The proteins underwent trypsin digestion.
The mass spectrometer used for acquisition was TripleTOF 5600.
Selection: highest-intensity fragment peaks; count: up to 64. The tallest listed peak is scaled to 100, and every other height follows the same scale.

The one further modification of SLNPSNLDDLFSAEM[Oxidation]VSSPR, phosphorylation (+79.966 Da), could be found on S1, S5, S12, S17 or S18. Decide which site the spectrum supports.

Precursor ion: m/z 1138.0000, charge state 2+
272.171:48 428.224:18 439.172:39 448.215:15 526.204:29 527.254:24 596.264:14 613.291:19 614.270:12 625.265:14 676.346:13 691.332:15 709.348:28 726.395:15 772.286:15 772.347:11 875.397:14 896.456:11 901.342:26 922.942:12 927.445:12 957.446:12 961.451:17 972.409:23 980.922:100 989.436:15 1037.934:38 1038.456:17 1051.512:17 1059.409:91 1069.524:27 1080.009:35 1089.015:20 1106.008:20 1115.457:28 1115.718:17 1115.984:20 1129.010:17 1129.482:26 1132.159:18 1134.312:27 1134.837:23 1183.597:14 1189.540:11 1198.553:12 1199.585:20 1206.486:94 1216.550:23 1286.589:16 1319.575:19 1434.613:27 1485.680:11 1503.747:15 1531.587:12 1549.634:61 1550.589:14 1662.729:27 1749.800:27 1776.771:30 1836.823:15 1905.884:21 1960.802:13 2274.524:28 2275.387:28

Supporting ion data: y3 at 439.172 and b17 at 1836.823. Fit: S18, not S17. Ion evidence (y3 at 439.172, y4 at 526.204 and b16 at 1749.800) fits S18, not S12. There is a fit between y9 at 1059.409, y10 at 1206.486 and y13 at 1549.634 and S18, and none between y9 at 1059.409, y10 at 1206.486 and y13 at 1549.634 and S5. The site is S18, that is, SLNPSNLDDLFSAEM[Oxidation]VSS[Phospho]PR.

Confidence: fairly confident, 95%
Peak assignments: 272.171 (y2); 439.172 (y3); 526.204 (y4); 625.265 (y5); 901.342 (y7); 1059.409 (y9); 1206.486 (y10); 1319.575 (y11); 1434.613 (y12); 1549.634 (y13); 1662.729 (y14); 1776.771 (y15); 1960.802 (y17); 980.922 (y17^2); 1037.934 (y18^2); 613.291 (b6); 1069.524 (b10); 1749.800 (b16); 1836.823 (b17); 428.224 (y4-H3PO4); 961.451 (y9-H3PO4); 1531.587 (y13-H2O); 972.409 (y17-NH3^2); 596.264 (b6-NH3); 709.348 (b7-NH3); 1051.512 (b10-H2O); 1198.553 (b11-H2O); 1286.589 (b12-NH3); 1485.680 (b14-H2O); 1905.884 (b18-H3PO4); 1089.015 (parent-H3PO4^2); 1106.008 (parent-CH4SO^2); 1129.010 (parent-H2O^2); 1129.482 (parent-NH3^2)